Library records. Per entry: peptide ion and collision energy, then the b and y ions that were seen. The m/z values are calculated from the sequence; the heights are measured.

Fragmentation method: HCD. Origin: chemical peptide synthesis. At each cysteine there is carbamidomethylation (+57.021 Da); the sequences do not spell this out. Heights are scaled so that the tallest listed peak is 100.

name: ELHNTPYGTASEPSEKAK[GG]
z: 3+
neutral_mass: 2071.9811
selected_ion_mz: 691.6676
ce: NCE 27
masses: [261.156, 380.193, 387.211, 460.288, 495.249, 507.238, 542.757, 586.273, 589.330, 595.283, 676.362, 691.333, 692.336, 773.415, 855.400, 902.458, 912.421, 989.490, 1013.469, 1084.506, 1171.538, 1300.580]
heights: [5, 3, 53, 3, 2, 10, 4, 4, 4, 11, 10, 69, 24, 100, 7, 7, 7, 12, 9, 8, 4, 12]
annotation: ["y1", "b3", "y6++", "y3", "y8++", "b9++", "b10++", "b11++", "y4", "b5", "y5", "y12++", "b6", "y6", "b7", "y7", "b8", "y8", "b9", "b10", "b11", "b12"]

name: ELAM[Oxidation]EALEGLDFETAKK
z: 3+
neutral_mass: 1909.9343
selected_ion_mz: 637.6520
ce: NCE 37
masses: [147.113, 243.134, 275.208, 314.171, 346.245, 362.205, 419.719, 447.293, 461.206, 476.261, 504.772, 569.293, 576.335, 590.249, 625.835, 661.286, 723.404, 725.875, 774.370, 799.393, 838.430, 951.515, 960.434, 1008.536, 1137.579, 1250.663, 1321.700, 1450.742]
heights: [27, 49, 44, 20, 32, 14, 15, 78, 18, 6, 12, 14, 57, 16, 9, 19, 75, 4, 8, 3, 100, 17, 2, 81, 48, 19, 11, 6]
annotation: ["y1", "b2", "y2", "b3", "y3", "y6++", "y7++", "y4", "b4", "y8++", "y9++", "y10++", "y5", "b5", "y11++", "b6", "y6", "y13++", "b7", "y14++", "y7", "y8", "b9", "y9", "y10", "y11", "y12", "y13"]

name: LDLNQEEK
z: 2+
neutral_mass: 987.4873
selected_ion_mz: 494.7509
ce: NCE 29
masses: [147.113, 229.118, 276.155, 342.202, 380.695, 405.198, 456.245, 533.257, 584.304, 647.299, 760.384, 875.411]
heights: [15, 45, 8, 3, 5, 8, 3, 15, 2, 52, 91, 100]
annotation: ["y1", "b2", "y2", "b3", "y6++", "y3", "b4", "y4", "b5", "y5", "y6", "y7"]